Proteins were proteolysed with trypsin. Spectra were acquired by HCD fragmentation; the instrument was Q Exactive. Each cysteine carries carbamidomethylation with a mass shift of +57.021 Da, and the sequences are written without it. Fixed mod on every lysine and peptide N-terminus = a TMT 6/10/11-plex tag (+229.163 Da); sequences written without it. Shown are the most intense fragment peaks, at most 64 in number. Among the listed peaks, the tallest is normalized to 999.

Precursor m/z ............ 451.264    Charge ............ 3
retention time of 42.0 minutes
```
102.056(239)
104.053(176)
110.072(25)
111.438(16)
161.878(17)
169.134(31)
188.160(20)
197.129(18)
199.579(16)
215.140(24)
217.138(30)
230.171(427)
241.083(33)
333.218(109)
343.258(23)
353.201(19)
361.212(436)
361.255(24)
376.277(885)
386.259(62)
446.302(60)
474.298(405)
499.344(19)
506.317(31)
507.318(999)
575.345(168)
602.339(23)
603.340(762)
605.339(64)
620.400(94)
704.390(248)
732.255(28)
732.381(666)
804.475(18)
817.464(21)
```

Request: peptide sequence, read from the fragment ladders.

The neutral mass is 1350.770 Da for the 3+ precursor at m/z 451.264.

Take water plus a proton (19.018) as the start and read the y series from the C-terminus:
y1 376.277: +357.259 = K(+229.16)
y2 507.318: +131.041 = M
y3 620.400: +113.082 = L/I
From the last y ion to the whole peptide (MH+): 731.38 = residues left unassigned

Stepping through the b ions from the N-terminus, beginning from a proton (1.007):
b1 361.212: +360.205 = M with the terminal +229.16
b2 474.298: +113.086 = L/I
b3 603.340: +129.042 = E
b4 732.381: +129.041 = E
Whole peptide (MH+, less water) minus the last b ion: 601.39 = residues left unassigned

Peptide: MLEEIMK | calculated mass: 1350.766 Da. The steps do not tell L from I, so the letters chosen there are not shown by the ladders.

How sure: 99%
Annotated peaks: immonium E at 102.056 | immonium M at 104.053 | intact tag at 230.171 | a1 at 333.218 | b1 at 361.212 | y1 at 376.277 | a2 at 446.302 | b2 at 474.298 | y2 at 507.318 | a3 at 575.345 | b3 at 603.340 | y3 at 620.400 | a4 at 704.390 | b4 at 732.381